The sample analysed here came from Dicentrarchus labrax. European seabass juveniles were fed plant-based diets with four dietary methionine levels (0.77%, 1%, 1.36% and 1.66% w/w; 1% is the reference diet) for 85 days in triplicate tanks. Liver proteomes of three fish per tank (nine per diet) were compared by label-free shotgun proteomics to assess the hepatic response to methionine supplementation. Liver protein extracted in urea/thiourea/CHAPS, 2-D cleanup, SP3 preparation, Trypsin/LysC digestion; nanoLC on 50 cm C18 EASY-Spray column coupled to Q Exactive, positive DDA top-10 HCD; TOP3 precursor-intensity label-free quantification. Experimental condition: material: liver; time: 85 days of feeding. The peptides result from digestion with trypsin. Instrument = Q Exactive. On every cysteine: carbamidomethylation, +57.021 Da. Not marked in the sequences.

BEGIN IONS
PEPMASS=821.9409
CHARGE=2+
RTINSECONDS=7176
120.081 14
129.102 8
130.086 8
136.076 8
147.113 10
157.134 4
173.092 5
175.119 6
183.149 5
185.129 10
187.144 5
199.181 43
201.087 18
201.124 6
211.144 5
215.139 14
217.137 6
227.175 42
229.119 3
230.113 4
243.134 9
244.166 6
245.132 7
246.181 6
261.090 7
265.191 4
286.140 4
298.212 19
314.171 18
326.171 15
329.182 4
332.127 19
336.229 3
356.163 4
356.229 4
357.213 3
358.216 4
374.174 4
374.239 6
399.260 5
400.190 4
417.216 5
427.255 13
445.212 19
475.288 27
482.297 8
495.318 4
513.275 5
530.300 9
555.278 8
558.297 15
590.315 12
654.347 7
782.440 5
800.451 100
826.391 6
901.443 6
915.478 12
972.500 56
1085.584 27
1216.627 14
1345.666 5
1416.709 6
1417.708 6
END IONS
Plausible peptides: {"LLAEMLGDPLDTQVK": 0.99}
Mods: none
Elemental formula: C72H123N17O24S
Monoisotopic mass: 1641.8648 Da
Cleavages seen: 12 of 14
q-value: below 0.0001
Measured neutral mass: 1641.867 Da
Stretches of unproven order: P9-L10
Peaks accounted for:
  129.102 y1-H2O
  130.086 y1-NH3
  147.113 y1
  157.134 int LA-CO
  173.092 int AE-CO
  183.149 int PL-CO
  185.129 int LA
  199.181 a2
  201.087 int AE
  201.124 int LD-CO
  211.144 int PL
  217.137 int ML-CO
  227.175 b2
  229.119 int LD
  230.113 int TQ
  245.132 int ML
  246.181 y2
  261.090 int EM
  286.140 int LGD
  298.212 b3
  314.171 int LAE
  326.171 int DPL
  329.182 int TQV
  332.127 int AEM
  356.163 int EML-H2O
  356.229 y3-H2O
  357.213 y3-NH3
  374.174 int EML
  374.239 y3
  399.260 a4
  427.255 b4
  445.212 int LAEM
  475.288 y4
  530.300 a5
  555.278 int PLDTQ
  558.297 b5
  590.315 y5
  654.347 int PLDTQV
  782.440 y7-H2O
  800.451 y7
  915.478 y8
  972.500 y9
  1085.584 y10
  1216.627 y11
  1345.666 y12
  1416.709 y13
  1417.708 y13 M+1